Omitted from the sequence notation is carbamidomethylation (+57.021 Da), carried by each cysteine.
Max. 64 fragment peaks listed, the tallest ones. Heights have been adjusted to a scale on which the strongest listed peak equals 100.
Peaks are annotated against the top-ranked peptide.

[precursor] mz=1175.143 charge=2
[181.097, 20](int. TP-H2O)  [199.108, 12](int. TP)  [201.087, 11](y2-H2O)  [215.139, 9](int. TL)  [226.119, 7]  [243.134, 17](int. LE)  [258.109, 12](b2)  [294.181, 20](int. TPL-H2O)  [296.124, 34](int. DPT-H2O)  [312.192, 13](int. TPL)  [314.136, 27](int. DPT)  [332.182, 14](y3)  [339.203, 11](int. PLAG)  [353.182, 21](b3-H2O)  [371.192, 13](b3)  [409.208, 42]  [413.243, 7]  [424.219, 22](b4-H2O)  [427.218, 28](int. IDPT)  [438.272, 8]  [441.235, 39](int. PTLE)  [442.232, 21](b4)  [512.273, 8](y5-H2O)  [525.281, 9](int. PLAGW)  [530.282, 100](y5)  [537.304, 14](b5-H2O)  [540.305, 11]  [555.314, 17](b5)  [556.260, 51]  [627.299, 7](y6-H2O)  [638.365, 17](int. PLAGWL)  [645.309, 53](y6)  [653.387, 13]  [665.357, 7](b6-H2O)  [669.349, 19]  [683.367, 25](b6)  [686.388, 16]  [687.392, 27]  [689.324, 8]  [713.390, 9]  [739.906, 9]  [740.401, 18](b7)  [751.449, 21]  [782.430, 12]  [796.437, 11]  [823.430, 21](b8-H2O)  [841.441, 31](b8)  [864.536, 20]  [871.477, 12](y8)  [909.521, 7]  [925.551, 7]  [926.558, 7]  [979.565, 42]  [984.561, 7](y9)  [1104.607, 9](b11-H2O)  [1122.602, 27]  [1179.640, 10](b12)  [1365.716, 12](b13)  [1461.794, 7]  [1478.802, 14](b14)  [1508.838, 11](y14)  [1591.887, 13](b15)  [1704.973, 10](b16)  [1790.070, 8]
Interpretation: EQLALQGTPLAGWLLIDPTLEA
Conf.: 0.99
Modifications: none
Molecular formula: C108H173N25O33
Monoisotopic mass: 2348.2628 Da
Bonds covered: 14 of 21
Order not fixed by the main ion series: E1-Q2, P9-G12, P18-T19, L20-A22

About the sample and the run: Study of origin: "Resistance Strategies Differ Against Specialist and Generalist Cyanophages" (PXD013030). Proteolytic enzyme: trypsin. The peptide ions were fragmented by HCD; the mass spectrometer was Q Exactive.